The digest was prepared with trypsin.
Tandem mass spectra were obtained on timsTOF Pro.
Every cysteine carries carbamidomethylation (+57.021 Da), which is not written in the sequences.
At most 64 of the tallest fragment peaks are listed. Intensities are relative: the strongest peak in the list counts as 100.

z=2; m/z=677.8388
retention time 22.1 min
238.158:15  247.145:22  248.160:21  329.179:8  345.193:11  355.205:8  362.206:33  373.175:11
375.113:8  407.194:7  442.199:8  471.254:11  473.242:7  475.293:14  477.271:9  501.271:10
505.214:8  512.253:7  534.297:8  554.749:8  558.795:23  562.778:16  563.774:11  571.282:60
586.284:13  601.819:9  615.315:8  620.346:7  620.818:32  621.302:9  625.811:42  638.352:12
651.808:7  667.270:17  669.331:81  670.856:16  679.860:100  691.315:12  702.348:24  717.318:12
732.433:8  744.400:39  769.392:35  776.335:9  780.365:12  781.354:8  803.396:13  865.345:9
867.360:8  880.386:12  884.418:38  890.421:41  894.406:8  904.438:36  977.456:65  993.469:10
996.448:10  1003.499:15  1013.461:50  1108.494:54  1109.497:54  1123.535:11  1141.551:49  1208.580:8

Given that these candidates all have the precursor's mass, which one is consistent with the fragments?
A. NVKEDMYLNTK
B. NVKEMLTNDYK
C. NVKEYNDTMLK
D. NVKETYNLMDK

A - NVKEDMYLNTK.

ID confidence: confident
Annotation: [(248.160, "y2"), (329.179, "int(LNT)"), (362.206, "y3"), (373.175, "int(KED)"), (471.254, "b4"), (475.293, "y4"), (571.282, "y9++"), (586.284, "b5"), (620.346, "y5-H2O"), (620.818, "y10++"), (638.352, "y5"), (669.331, "p-NH3++"), (717.318, "b6"), (769.392, "y6"), (880.386, "b7"), (884.418, "y7"), (993.469, "b8"), (996.448, "y8-NH3"), (1013.461, "y8"), (1123.535, "y9-H2O"), (1141.551, "y9"), (1208.580, "b10")]